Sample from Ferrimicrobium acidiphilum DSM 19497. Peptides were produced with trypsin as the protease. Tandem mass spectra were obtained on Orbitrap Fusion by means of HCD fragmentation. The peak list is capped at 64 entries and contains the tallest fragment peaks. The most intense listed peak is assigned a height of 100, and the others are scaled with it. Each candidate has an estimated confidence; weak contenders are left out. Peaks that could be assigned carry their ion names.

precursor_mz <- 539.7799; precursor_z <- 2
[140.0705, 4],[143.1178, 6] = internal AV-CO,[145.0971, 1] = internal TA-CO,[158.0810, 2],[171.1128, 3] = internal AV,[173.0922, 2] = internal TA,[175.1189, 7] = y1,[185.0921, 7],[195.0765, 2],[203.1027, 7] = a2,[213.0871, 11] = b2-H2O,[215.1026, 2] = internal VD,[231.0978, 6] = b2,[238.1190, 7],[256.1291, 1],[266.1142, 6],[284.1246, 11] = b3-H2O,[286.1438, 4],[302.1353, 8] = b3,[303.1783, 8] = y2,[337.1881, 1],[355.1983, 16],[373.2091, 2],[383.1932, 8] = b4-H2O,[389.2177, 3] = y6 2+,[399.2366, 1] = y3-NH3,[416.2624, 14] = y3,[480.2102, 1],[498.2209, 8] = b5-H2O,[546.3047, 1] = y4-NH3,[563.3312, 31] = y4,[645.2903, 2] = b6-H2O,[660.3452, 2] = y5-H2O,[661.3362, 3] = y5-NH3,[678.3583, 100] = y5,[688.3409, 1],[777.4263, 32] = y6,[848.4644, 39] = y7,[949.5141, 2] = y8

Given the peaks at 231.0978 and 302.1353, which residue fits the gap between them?
Observed difference: 71.0375. Matching residue: alanine (A). Residue mass: 71.0371.

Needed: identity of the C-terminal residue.
R (arginine).

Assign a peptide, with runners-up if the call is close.
  ETAVDFLQR: 0.99

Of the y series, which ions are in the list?
y1, y2, y3, y4, y5, y6, y7 and y8.

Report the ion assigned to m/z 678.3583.
Ion: y5. m/z: 678.3583. Corresponds to the last 5 residues (DFLQR), charge 1+.